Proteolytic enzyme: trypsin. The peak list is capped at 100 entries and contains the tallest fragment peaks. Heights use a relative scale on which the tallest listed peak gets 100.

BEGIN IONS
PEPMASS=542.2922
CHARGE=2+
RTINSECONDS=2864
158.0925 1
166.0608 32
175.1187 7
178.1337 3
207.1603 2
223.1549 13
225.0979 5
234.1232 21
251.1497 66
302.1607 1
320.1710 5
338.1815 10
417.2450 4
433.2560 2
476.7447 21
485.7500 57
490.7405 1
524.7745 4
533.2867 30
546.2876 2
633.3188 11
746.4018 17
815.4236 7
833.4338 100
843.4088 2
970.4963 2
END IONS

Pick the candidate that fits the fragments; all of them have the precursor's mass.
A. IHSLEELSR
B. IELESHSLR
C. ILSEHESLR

A, which is IHSLEELSR.

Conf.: almost certain, 99%
Fragment assignments:
- 175.1187: y1 +R
- 633.3188: y5
- 746.4018: y6 +L
- 833.4338: y7 +S
- 970.4963: y8 +H
- 485.7500: y8^2+
- 251.1497: b2 +IH
- 338.1815: b3 +S
- 158.0925: y1-NH3
- 815.4236: y7-H2O
- 476.7447: y8-H2O^2+
- 320.1710: b3-H2O
- 433.2560: b4-H2O
- 223.1549: a2
- 533.2867: precursor-H2O^2+
- 225.0979: int(HS)